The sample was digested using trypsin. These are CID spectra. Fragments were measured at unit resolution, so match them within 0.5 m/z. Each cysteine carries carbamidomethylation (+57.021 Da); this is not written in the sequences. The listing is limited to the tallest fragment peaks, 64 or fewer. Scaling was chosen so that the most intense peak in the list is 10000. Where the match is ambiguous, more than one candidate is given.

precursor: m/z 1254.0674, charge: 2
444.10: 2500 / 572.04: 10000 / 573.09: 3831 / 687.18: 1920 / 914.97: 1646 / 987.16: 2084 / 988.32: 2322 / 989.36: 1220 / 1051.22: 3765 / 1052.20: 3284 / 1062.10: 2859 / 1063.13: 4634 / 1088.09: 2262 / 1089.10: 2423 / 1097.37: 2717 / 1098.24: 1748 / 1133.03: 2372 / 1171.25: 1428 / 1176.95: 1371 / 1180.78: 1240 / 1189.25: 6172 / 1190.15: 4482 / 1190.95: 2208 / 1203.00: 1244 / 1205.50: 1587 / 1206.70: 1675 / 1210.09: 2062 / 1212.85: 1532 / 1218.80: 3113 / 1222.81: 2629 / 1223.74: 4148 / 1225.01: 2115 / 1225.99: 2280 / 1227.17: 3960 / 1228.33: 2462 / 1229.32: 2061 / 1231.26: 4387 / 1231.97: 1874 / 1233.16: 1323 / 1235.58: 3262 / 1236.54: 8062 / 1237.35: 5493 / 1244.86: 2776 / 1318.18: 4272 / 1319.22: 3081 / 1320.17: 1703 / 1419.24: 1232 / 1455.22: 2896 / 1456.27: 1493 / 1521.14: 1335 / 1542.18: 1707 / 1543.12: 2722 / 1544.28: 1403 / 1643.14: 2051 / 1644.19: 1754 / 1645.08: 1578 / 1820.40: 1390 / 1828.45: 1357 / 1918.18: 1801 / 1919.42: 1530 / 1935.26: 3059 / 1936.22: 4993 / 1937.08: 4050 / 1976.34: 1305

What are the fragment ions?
{"444.10": "y4", "572.04": "y6 +GA", "687.18": "y7 +D", "987.16": "y10 +GGW", "1088.09": "y11 +T", "1318.18": "y13 +ET", "1455.22": "y14 +H", "1542.18": "y15 +S", "1828.45": "y18 +GQT", "914.97": "y18²⁺", "988.32": "y19²⁺ +F", "1097.37": "y21²⁺ +AF", "1133.03": "y22²⁺ +A", "1419.24": "b13", "1820.40": "b17", "1171.25": "b11-H2O or y12-H2O", "1189.25": "y12 or b11", "1244.86": "p-H2O²⁺", "573.09": "y6 M+1", "1319.22": "y13 M+1", "1456.27": "y14 M+1"}

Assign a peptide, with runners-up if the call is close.
- EIAAFFGQTSHETTGGWDGAPDGR, 0.99

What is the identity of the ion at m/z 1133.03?
m/z 1133.03 is assigned as y22²⁺, that is, the last 22 residues (AAFFGQTSHETTGGWDGAPDGR), charge 2+.